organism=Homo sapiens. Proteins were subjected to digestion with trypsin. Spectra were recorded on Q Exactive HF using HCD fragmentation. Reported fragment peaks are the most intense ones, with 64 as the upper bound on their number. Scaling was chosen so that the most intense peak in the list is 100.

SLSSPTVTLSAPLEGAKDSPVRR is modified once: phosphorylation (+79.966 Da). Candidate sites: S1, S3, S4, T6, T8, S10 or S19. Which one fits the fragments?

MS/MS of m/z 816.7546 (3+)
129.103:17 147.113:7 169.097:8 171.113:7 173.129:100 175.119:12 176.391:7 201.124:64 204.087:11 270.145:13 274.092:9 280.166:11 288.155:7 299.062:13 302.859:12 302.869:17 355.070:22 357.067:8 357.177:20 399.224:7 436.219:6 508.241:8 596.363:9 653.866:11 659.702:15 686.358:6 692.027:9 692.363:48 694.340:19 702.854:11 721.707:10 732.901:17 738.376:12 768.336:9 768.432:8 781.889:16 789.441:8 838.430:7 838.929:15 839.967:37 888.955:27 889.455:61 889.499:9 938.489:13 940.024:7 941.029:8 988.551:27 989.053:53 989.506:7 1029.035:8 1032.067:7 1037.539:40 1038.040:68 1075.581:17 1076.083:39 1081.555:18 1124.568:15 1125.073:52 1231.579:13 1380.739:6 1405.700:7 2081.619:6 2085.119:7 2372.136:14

The modification is placed on S19, which gives SLSSPTVTLSAPLEGAKDS[Phospho]PVRR. Take y5 at 694.340, y12^2 at 702.854 and y13^2 at 738.376: this evidence fits S19 and not S10. With the modification on S19 there is a fit to y5 at 694.340, y13^2 at 738.376 and y14^2 at 781.889; with it on T8 there is not. Judged by y5 at 694.340, y14^2 at 781.889 and y16^2 at 888.955, the fit is to S19 and not to T6.

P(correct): 0.99
Ion assignments:
169.097  internal AP
173.129  a2
175.119  y1
201.124  b2
270.145  b3-H2O
288.155  b3
357.177  b4-H2O
399.224  internal PTVT
596.363  y5-H3PO4
653.866  y12-H3PO4^2
694.340  y5
702.854  y12^2
732.901  y14-H3PO4^2
738.376  y13^2
781.889  y14^2
789.441  y15-H3PO4^2
838.430  y15^2
839.967  y16-H3PO4^2
888.955  y16^2
889.499  y17-H3PO4^2
938.489  y17^2
940.024  y18-H3PO4^2
988.551  y19-H3PO4^2
989.053  y19-H3PO4^2 iso1
1029.035  y19-NH3^2
1032.067  y20-H3PO4^2
1037.539  y19^2
1038.040  y19^2 iso1
1075.581  y21-H3PO4^2
1076.083  y21-H3PO4^2 iso1
1124.568  y21^2